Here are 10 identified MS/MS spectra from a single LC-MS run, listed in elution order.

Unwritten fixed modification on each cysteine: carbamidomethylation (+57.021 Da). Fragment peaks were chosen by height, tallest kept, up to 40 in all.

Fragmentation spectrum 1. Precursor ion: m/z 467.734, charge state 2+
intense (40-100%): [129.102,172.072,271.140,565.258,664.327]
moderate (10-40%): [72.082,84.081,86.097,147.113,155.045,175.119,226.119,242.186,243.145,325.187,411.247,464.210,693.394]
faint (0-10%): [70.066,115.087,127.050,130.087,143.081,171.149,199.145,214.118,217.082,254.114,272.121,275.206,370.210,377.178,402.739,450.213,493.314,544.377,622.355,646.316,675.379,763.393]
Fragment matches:
- 175.119: y_1
- 377.178: y_3
- 464.210: y_4
- 565.258: y_5
- 664.327: y_6
- 763.393: y_7
- 172.072: b_2
- 271.140: b_3
- 370.210: b_4
- 646.316: y_6-H2O
- 155.045: b_2-NH3
- 254.114: b_3-NH3
- 243.145: a_3
- 171.149: int. VV-CO
- 199.145: int. VV
- 214.118: int. NV
- 72.082: immonium V
Peptide candidates:
- GNVVTSSDR (prob. 99%)
Chemical formula: C36H63N13O16 | Intensity explained: 58% | Observed mass: 933.453 Da

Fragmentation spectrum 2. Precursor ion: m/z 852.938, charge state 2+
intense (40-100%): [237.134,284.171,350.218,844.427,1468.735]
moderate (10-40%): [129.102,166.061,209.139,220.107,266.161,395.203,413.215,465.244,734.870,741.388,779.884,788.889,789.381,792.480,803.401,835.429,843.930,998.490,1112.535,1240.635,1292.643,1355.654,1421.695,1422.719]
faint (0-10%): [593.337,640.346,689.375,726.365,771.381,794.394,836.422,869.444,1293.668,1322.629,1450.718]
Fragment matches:
- 284.171: y_2
- 413.215: y_3
- 640.346: y_5
- 741.388: y_6
- 869.444: y_7
- 998.490: y_8
- 1112.535: y_9
- 1240.635: y_10
- 1355.654: y_11
- 1468.735: y_12
- 734.870: y_12²⁺
- 803.401: y_13²⁺
- 237.134: b_2
- 350.218: b_3
- 465.244: b_4
- 593.337: b_5
- 836.422: b_7
- 1292.643: b_11
- 1421.695: b_12
- 779.884: b_13²⁺
- 129.102: y_1-H2O
- 266.161: y_2-H2O
- 395.203: y_3-H2O
- 1450.718: y_12-H2O
- 726.365: y_12-NH3²⁺
- 794.394: y_13-H2O²⁺
- 689.375: b_6-H2O
- 209.139: a_2
- 843.930: p-H2O²⁺
- 844.427: p-NH3²⁺
Peptide candidates:
- VHLDKNEQTNIEHK (prob. 99%)
Chemical formula: C72H117N23O25 | Intensity explained: 82% | Observed mass: 1703.861 Da

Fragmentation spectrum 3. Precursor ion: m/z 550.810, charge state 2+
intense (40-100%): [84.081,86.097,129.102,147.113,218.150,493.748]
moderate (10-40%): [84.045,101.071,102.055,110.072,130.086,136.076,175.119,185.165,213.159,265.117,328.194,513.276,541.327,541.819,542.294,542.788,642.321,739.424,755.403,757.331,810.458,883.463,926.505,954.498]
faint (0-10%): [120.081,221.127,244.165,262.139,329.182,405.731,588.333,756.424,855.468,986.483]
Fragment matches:
- 147.113: y_1
- 218.150: y_2
- 588.333: y_5
- 513.276: b_4
- 642.321: b_5
- 755.403: b_6
- 883.463: b_7
- 954.498: b_8
- 129.102: y_1-H2O
- 130.086: y_1-NH3
- 329.182: a_3
- 855.468: a_7
- 926.505: a_8
- 542.294: p-NH3²⁺
- 84.045: immonium E-H2O
- 84.081: immonium K-NH3
- 86.097: immonium L/I
- 101.071: immonium Q
- 102.055: immonium E
Peptide candidates:
- NELREIQAK (prob. 90%)
Chemical formula: C46H81N15O16 | Intensity explained: 63% | Observed mass: 1099.605 Da

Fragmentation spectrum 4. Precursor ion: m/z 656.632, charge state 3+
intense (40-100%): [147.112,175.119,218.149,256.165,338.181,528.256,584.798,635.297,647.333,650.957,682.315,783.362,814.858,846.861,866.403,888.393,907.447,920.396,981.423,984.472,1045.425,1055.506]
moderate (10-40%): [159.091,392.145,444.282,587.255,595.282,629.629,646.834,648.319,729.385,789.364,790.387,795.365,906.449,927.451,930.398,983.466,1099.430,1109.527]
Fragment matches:
- 175.119: y_1
- 338.181: y_2
- 595.282: y_4
- 682.315: y_5
- 783.362: y_6
- 930.398: y_7
- 1045.425: y_8
- 846.861: y_13²⁺
- 920.396: y_14²⁺
- 795.365: b_6
- 866.403: y_7-CH4SO
- 981.423: y_8-CH4SO
- 1109.527: y_9-CH4SO
- 814.858: y_13-CH4SO²⁺
- 888.393: y_14-CH4SO²⁺
- 635.297: p-CH4SO³⁺
- 650.957: p-NH3³⁺
- 392.145: int. FDE
Peptide candidates:
- KFDEFQKDM[Oxidation]TSQEYR (prob. 99%)
Chemical formula: C85H126N22O30S | Intensity explained: 53% | Observed mass: 1966.874 Da

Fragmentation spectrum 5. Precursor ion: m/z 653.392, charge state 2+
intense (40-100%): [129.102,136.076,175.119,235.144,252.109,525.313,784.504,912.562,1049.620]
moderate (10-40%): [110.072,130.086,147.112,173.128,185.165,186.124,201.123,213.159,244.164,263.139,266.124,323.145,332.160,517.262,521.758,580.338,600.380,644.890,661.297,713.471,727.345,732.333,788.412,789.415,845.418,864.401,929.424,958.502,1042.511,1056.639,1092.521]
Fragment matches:
- 175.119: y_1
- 600.380: y_5
- 713.471: y_6
- 784.504: y_7
- 912.562: y_8
- 1049.620: y_9
- 525.313: y_9²⁺
- 110.072: immonium H
Peptide candidates:
- KQHQALAQLLR (prob. 99%)
Chemical formula: C57H100N20O15 | Intensity explained: 26% | Observed mass: 1304.769 Da

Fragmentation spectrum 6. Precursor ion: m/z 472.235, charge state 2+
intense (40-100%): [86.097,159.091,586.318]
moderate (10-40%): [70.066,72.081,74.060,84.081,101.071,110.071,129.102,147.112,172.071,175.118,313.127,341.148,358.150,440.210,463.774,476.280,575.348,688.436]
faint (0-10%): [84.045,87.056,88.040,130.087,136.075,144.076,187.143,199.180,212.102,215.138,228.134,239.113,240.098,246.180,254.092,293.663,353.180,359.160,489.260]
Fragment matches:
- 147.112: y_1
- 246.180: y_2
- 586.318: y_5
- 293.663: y_5²⁺
- 172.071: b_2
- 358.150: b_3
- 129.102: y_1-H2O
- 130.087: y_1-NH3
- 87.056: a_1
- 144.076: a_2
- 212.102: int. PN
- 440.210: int. PNEV
- 70.066: immonium P
- 72.081: immonium V
- 84.045: immonium E-H2O
- 84.081: immonium K-NH3
- 159.091: immonium W
Peptide candidates:
- NGWPNEVK (prob. 99%)
Chemical formula: C42H62N12O13 | Intensity explained: 54% | Observed mass: 942.455 Da

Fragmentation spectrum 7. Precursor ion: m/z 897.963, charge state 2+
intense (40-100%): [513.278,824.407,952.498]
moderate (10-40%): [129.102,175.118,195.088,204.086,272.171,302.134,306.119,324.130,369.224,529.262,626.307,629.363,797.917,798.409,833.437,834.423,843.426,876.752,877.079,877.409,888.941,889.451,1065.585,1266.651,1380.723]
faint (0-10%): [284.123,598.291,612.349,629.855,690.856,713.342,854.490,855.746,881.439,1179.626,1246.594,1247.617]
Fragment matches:
- 175.118: y_1
- 272.171: y_2
- 369.224: y_3
- 626.307: y_5
- 824.407: y_7
- 952.498: y_8
- 1065.585: y_9
- 1179.626: y_10
- 690.856: y_12²⁺
- 797.917: y_14²⁺
- 302.134: b_3
- 529.262: b_5
- 843.426: b_8
- 284.123: b_3-H2O
- 889.451: p-NH3²⁺
Peptide candidates:
- AETLNSNIKPTPCPPR (prob. 99%)
Chemical formula: C76H127N23O25S | Intensity explained: 49% | Observed mass: 1793.911 Da

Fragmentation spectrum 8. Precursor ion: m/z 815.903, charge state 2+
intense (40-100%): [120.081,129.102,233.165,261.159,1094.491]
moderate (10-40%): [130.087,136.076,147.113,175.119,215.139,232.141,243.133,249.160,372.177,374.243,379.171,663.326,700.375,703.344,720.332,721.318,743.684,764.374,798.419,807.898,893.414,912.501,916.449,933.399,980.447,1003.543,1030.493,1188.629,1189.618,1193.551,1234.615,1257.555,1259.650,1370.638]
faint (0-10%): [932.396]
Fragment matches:
- 175.119: y_1
- 232.141: y_2
- 663.326: y_6
- 764.374: y_7
- 893.414: y_8
- 980.447: y_9
- 1094.491: y_10
- 1257.555: y_11
- 1370.638: y_12
- 261.159: b_2
- 374.243: b_3
- 700.375: y_7-CH4SO
- 916.449: y_9-CH4SO
- 1030.493: y_10-CH4SO
- 1193.551: y_11-CH4SO
- 1234.615: b_11-H2O
- 233.165: a_2
- 120.081: immonium F
- 136.076: immonium Y
Peptide candidates:
- LFLYNSETGQVM[Oxidation]GR (prob. 90%)
Chemical formula: C71H111N19O23S | Intensity explained: 64% | Observed mass: 1629.791 Da

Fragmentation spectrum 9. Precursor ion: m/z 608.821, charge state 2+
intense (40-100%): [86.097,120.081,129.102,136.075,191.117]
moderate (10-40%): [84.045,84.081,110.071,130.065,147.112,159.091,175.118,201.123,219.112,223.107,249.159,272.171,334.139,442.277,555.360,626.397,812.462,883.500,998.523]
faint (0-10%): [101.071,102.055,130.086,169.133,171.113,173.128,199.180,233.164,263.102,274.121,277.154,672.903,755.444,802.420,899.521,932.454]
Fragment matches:
- 175.118: y_1
- 272.171: y_2
- 442.277: y_4
- 555.360: y_5
- 626.397: y_6
- 755.444: y_7
- 812.462: y_8
- 883.500: y_9
- 998.523: y_10
- 219.112: b_2
- 334.139: b_3
- 191.117: a_2
- 171.113: int. LG
- 263.102: int. FD
- 84.045: immonium E-H2O
- 86.097: immonium L/I
- 102.055: immonium E
- 120.081: immonium F
Peptide candidates:
- AFDAGEALGIPR (prob. 99%)
Chemical formula: C54H85N15O17 | Intensity explained: 59% | Observed mass: 1215.627 Da

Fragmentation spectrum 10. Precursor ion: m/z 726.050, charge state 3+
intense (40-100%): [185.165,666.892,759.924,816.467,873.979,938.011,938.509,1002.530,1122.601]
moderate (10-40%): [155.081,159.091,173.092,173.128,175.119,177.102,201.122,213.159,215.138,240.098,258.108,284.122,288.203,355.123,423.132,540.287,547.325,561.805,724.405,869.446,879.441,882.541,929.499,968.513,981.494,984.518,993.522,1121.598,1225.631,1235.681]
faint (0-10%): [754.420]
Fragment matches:
- 175.119: y_1
- 288.203: y_2
- 882.541: y_8
- 666.892: y_11²⁺
- 724.405: y_12²⁺
- 759.924: y_13²⁺
- 816.467: y_14²⁺
- 873.979: y_15²⁺
- 938.011: y_16²⁺
- 1002.530: y_17²⁺
- 173.092: b_2
- 929.499: y_16-NH3²⁺
- 993.522: y_17-H2O²⁺
- 155.081: b_2-H2O
- 284.122: b_3-H2O
- 173.128: int. LS-CO
- 201.122: int. LS
- 240.098: int. EQ-H2O
- 258.108: int. EQ
- 938.509: y_16²⁺ M+1
Peptide candidates:
- ATEQDIADFFRPLSPISIR (prob. 99%)
Chemical formula: C98H154N26O30 | Intensity explained: 61% | Observed mass: 2175.128 Da

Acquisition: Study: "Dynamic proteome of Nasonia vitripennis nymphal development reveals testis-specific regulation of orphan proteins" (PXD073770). Sample from Nasonia vitripennis. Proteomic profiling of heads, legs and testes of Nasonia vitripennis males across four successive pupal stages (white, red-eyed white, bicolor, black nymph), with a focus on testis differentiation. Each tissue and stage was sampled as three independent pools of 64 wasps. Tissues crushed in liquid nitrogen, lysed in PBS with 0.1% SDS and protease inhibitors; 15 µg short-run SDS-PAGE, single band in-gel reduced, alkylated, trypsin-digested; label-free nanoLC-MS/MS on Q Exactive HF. Protease for the digest: trypsin. Note that the instrument was Q Exactive HF.